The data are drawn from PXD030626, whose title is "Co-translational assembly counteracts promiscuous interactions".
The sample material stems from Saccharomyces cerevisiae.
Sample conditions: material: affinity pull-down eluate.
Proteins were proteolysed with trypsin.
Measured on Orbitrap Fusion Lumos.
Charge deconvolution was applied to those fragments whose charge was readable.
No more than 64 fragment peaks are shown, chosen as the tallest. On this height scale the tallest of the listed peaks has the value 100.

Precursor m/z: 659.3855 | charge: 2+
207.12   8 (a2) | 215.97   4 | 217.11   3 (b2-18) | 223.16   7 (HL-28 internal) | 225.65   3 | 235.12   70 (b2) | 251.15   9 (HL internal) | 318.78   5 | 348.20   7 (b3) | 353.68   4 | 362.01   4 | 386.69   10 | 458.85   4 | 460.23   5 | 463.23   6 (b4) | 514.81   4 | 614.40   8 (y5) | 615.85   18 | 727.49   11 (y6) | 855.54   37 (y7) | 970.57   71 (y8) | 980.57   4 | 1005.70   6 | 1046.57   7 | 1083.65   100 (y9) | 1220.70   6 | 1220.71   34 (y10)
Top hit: PHLDQLNLVLR
Estimated confidence: almost certain
Also possible: n/a
Modifications: none
Formula: C59H100N18O16
Error: -0.0 ppm
Share of listed intensity explained: 82%
Bond coverage: 6 of 10